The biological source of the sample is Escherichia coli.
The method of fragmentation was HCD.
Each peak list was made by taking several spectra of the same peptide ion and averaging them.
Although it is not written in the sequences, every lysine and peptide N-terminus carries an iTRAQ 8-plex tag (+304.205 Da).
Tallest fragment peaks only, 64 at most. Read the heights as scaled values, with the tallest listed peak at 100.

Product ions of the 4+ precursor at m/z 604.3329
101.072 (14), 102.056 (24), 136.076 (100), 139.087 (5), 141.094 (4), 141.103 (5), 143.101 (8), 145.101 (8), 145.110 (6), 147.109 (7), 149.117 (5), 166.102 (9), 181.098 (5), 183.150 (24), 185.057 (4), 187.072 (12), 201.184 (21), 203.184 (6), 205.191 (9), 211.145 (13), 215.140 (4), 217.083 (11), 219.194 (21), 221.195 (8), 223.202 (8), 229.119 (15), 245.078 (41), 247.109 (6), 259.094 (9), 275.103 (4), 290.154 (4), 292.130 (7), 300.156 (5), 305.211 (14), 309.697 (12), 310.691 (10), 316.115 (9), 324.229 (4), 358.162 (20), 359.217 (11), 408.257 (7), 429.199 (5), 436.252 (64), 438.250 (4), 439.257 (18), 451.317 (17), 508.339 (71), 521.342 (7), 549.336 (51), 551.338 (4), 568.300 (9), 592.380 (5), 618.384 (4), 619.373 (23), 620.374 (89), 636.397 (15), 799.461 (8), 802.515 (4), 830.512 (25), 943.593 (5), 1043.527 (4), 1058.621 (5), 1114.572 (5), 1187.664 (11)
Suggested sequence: MIAPILDEIADEYQGK
How sure: 99%
Chemical formula: C94[13C]14H176N24[15N]2O33S
Order taken from the database: P4-I5, D11-E12
Ions assigned: 101.072 -> immonium Q | 102.056 -> immonium E | 136.076 -> immonium Y | 183.150 -> internal PI-CO | 187.072 -> internal AD | 211.145 -> internal PI | 217.083 -> internal DE-CO | 229.119 -> internal LD | 245.078 -> internal DE | 292.130 -> internal YQ | 300.156 -> internal IAD | 305.211 -> cleaved tag | 316.115 -> internal ADE | 324.229 -> internal PIL | 358.162 -> internal LDE | 408.257 -> a1 | 429.199 -> internal DEIA | 436.252 -> b1 | 439.257 -> internal PILD | 451.317 -> y1 | 508.339 -> y2 | 521.342 -> a2 | 549.336 -> b2 | 568.300 -> internal PILDE | 592.380 -> a3 | 618.384 -> y3-H2O | 619.373 -> y3-NH3 | 620.374 -> b3 | 636.397 -> y3 | 799.461 -> y4 | 802.515 -> a5 | 830.512 -> b5 | 943.593 -> b6 | 1043.527 -> y6 | 1058.621 -> b7 | 1114.572 -> y7 | 1187.664 -> b8